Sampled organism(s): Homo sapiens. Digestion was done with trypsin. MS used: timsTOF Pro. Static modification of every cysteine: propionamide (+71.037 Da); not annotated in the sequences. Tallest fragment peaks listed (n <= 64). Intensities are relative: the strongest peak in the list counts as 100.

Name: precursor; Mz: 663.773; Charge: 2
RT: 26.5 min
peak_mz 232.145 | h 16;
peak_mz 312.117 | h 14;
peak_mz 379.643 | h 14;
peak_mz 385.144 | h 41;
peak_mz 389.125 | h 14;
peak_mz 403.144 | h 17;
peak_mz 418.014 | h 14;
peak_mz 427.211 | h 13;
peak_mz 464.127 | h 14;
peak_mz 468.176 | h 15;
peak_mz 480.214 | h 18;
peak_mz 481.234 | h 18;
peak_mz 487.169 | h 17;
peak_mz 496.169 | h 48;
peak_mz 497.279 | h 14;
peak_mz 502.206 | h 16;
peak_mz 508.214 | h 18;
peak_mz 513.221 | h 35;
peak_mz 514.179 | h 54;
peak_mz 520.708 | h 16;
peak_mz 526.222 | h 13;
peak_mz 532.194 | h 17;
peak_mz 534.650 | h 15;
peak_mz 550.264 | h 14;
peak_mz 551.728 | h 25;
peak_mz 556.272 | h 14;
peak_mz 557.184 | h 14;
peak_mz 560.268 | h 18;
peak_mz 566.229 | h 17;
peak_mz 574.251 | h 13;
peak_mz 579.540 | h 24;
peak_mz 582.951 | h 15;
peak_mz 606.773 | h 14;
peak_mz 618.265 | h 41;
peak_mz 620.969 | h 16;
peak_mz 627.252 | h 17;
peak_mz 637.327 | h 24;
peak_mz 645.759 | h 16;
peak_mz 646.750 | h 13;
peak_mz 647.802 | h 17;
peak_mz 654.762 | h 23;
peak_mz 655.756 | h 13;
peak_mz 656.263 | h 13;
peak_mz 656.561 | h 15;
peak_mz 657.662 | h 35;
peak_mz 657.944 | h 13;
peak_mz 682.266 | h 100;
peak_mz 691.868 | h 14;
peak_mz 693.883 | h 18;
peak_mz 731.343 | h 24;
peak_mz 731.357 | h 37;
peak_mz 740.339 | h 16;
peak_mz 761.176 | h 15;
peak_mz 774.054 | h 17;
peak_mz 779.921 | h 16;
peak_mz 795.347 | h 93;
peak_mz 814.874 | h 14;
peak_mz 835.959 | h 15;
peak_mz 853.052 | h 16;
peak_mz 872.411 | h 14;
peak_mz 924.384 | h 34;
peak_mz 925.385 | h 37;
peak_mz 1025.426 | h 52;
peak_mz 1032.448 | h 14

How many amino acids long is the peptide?
Length: 11 residues.

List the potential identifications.
N(+0.98)GETELCM(+15.99)EGR
Certainty: 98%

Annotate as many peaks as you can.
682.266 is y5+, 795.347 is y6+, 514.179 is b5-H2O+, 1025.426 is y8+, 618.265 is y5-CH4SO+, 925.385 is y7+ iso1, 513.221 is y8++, 924.384 is y7+, 731.343 is y6-CH4SO+, 654.762 is p-H2O++, 508.214 is y4+, 627.252 is b6-H2O+, 532.194 is b5+, 403.144 is b4+, 232.145 is y2+

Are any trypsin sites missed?
None were missed.